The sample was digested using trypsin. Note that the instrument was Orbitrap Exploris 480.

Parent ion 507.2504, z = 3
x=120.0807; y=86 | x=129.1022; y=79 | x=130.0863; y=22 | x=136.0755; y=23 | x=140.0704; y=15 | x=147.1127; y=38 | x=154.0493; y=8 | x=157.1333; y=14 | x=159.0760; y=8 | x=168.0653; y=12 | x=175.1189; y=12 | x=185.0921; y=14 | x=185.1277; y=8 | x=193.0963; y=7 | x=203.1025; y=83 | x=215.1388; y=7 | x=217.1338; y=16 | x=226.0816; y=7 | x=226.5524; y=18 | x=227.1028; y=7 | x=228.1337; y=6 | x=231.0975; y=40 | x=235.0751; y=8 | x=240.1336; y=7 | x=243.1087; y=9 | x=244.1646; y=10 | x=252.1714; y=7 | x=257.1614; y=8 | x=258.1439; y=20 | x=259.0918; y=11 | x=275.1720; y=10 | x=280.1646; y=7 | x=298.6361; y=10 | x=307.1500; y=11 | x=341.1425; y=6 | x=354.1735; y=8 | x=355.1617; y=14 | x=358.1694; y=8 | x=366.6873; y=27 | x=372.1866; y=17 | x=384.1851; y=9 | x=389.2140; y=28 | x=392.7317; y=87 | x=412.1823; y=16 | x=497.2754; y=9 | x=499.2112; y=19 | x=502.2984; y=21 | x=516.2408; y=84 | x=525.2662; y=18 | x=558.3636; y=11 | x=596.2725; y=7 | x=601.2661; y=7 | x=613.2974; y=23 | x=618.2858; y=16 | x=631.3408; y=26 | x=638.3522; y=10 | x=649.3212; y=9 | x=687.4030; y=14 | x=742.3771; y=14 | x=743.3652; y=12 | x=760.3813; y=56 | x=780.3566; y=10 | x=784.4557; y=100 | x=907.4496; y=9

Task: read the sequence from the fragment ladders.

The precursor's neutral mass is 1518.729 Da, given m/z 507.2504 and charge 3+.

We read the y series from the C-terminus, starting from water plus a proton (19.018):
y1 147.1127: +128.0949 = K
y2 275.1720: +128.0593 = Q
y3 389.2140: +114.0420 = N
y4 502.2984: +113.0844 = L/I
y5 631.3408: +129.0424 = E
y6 760.3813: +129.0405 = E
y7 907.4496: +147.0683 = F
What is left from the last y ion to MH+: 612.29 = a gap, not read here

b series, reading in from the N-terminus, initial value a proton (1.007):
b(n) 516.2408: +515.2335 = a gap, not read here
b(n) 613.2974: +97.0566 = P

Together the steps give <515.2335>PFEELNQK, with each open stretch written as its mass. Each L may be isoleucine.

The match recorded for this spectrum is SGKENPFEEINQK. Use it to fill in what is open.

The gap of 515.2335 is SGKEN, calculated 515.234.
Total: 1518.731 Da calculated, 1518.729 Da from the precursor.

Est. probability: 0.99
Peak assignments:
- 120.0807: F immonium
- 129.1022: y1-H2O
- 130.0863: y1-NH3
- 147.1127: y1
- 257.1614: y2-H2O
- 258.1439: y2-NH3
- 275.1720: y2
- 298.6361: b6-NH3^2
- 307.1500: b6^2
- 341.1425: ENP internal
- 372.1866: y3-NH3
- 384.1851: b4-H2O
- 389.2140: y3
- 499.2112: b5-NH3
- 502.2984: y4
- 516.2408: b5
- 596.2725: b6-NH3
- 613.2974: b6
- 631.3408: y5
- 742.3771: y6-H2O
- 760.3813: y6
- 907.4496: y7